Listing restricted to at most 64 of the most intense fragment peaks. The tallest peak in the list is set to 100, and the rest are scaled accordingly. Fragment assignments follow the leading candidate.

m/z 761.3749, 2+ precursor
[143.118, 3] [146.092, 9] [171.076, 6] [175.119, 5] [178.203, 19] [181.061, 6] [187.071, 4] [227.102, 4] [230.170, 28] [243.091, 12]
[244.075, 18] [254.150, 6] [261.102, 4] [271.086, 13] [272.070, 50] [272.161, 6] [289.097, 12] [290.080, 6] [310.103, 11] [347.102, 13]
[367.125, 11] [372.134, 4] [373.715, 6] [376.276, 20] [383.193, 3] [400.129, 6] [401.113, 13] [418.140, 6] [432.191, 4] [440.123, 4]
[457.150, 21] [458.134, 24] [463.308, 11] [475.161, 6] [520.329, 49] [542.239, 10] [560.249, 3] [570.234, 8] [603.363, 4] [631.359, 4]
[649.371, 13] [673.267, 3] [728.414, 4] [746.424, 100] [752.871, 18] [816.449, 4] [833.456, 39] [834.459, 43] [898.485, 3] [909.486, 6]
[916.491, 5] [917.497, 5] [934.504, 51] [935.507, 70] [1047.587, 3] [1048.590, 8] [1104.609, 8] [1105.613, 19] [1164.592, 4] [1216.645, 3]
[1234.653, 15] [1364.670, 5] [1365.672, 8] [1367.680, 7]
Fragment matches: y1 +K[TMT6plex] 376.276, y2 +S 463.308, y3 +G 520.329, y4 +E 649.371, y5 +P 746.424, y6 +S 833.456, y7 +T 934.504, y8 +I 1047.587, y9 +G 1104.609, b2 +QC[Carbamidomethyl] 289.097, b3 +E 418.140, b4 +G 475.161, y4-H2O 631.359, y5-H2O 728.414, y7-H2O 916.491, b2-H2O 271.086, b2-NH3 272.070, b3-H2O 400.129, b3-NH3 401.113, b4-H2O 457.150, b4-NH3 458.134, b5-H2O 570.234, a2 261.102, int EG 187.071, int PE 227.102, int GIT-H2O 254.150, int GIT 272.161, int C[Carbamidomethyl]E 290.080, int C[Carbamidomethyl]EG 347.102, intact tag 230.170, y7-H2O+i 917.497
Peptide: QC[Carbamidomethyl]EGITSPEGSK[TMT6plex] (99%)
Chemical formula: C59[13C]4H105N16[15N]O24S
Intensity explained: 60%
Species: Mus musculus

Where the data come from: The sample under study is from Mus musculus. Sample conditions: run type: fraction series; material: liver; genotype: Hlcs floxed; time: 24 h fasted; tmt mix: eGFP-injected control and iCre-injected Hlcs liver knockout; fraction: 16. Digest: trypsin. The mass spectrometer used was Orbitrap Fusion Lumos, with HCD as the fragmentation method.